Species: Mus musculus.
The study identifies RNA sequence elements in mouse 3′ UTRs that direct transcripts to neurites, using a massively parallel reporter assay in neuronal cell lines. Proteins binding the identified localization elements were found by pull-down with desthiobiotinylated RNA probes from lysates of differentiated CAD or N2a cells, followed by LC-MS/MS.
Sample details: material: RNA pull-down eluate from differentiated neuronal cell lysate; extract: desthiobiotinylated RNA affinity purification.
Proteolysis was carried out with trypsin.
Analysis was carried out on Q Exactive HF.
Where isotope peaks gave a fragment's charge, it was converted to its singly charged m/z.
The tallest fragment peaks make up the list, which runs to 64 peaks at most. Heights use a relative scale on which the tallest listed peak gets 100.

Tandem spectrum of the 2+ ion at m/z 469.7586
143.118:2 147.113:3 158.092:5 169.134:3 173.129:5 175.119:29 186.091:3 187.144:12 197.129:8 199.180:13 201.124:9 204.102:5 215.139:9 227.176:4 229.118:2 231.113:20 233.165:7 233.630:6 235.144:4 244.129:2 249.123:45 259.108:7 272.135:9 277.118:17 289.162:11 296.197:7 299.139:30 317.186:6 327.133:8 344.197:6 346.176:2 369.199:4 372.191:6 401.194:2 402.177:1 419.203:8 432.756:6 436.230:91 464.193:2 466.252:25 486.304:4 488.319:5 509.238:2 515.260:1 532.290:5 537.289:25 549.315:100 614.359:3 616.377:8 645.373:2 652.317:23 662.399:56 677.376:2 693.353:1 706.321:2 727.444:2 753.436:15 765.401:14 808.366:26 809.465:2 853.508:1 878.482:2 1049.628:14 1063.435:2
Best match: EFIIFNR (prob. 99%)
Mods: none | Chemical formula: C45H67N11O11 | Calculated mass: 937.5022 Da | Explained intensity: 54% | Cleavages seen: 6 of 6 | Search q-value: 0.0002 | Measured neutral mass: 937.503 Da | Residues the ladder does not order: none
Peak labels:
  175.119 y1
  289.162 y2
  436.230 y3
  549.315 y4
  662.399 y5
  809.465 y6
  277.118 b2
  158.092 y1-NH3
  272.135 y2-NH3
  419.203 y3-NH3
  532.290 y4-NH3
  645.373 y5-NH3
  259.108 b2-H2O
  372.191 b3-H2O
  249.123 a2
  199.180 internal-II-CO
  227.176 internal-II